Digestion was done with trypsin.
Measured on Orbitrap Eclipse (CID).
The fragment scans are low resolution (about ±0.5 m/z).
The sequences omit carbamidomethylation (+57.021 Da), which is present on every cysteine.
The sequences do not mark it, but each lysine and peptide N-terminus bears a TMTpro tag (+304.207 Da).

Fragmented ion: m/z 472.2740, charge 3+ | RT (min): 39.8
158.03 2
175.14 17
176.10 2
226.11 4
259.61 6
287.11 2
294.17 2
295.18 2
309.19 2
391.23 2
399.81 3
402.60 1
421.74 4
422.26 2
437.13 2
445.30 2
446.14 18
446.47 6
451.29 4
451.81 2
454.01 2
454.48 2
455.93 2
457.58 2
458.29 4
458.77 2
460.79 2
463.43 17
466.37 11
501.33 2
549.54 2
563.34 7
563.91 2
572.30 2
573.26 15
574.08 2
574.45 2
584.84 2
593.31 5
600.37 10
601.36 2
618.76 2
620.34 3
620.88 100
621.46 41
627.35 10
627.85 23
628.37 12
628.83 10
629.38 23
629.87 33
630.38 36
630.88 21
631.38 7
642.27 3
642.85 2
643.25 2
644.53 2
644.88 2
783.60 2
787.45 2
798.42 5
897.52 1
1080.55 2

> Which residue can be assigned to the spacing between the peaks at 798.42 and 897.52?
Gap of 99.10 observed, consistent with residue mass 99.07 for valine (V).

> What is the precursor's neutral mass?
1413.800 Da; that is (m/z − 1.00728) times 3.

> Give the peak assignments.
620.88: b9^2, 175.14: y1, 573.26: y5, 466.37: precursor-18^3, 600.37: b3-17, 563.34: b8^2, 798.42: y7, 421.74: b5^2, 458.29: y4-18, 399.81: y7^2, 501.33: b2-17, 287.11: y5^2, 574.08: y5 isotope, 601.36: b3-17 isotope, 897.52: y8

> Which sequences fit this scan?
GRVPQPSVDR, firm

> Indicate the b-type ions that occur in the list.
b5, b8 and b9.

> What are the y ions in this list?
y1, y5, y7 and y8.

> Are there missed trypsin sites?
1, on the C-terminal side of R2.

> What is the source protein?
alpha-L-fucosidase (KY5_6569, A0A291QJ84), residues 344 to 353.